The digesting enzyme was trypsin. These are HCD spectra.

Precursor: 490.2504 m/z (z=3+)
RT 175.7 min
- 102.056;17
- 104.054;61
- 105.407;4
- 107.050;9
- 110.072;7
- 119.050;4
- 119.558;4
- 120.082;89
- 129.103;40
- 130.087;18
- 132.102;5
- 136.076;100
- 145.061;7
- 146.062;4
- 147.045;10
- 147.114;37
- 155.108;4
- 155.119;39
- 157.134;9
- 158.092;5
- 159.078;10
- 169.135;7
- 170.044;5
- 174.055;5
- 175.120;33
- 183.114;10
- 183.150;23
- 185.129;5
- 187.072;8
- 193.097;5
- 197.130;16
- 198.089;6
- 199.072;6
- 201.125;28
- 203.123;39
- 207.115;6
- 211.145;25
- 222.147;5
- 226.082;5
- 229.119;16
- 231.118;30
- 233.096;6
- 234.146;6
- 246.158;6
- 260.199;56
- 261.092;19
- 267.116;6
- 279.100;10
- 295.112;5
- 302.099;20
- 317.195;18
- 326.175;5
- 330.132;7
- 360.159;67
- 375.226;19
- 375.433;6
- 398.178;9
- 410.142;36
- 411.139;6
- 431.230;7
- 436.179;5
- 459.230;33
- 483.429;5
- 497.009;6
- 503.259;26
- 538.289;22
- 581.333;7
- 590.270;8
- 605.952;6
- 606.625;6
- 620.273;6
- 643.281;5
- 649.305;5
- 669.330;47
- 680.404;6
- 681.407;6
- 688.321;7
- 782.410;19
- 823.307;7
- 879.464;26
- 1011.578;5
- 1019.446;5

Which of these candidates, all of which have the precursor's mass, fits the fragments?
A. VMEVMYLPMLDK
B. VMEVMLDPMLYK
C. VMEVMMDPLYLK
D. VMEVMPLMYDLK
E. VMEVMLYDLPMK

Candidate D.

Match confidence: very high, 99%
Identified fragments:
Imm-E	102.056
Imm-M	104.054
y1-H2O	129.103
y1-NH3	130.087
Imm-Y	136.076
y1	147.114
int. PL-CO	183.150
int. EV-CO	201.125
a2	203.123
int. PL	211.145
int. EV	229.119
b2	231.118
int. ME-CO	233.096
y2	260.199
int. ME	261.092
int. MY-CO	267.116
int. YD	279.100
int. MY	295.112
b3	360.159
y3	375.226
int. MYD	410.142
y7-H2O 2+	431.230
b4	459.230
y4	538.289
b5	590.270
int. PLMYD	620.273
y5	669.330
y6	782.410
y7	879.464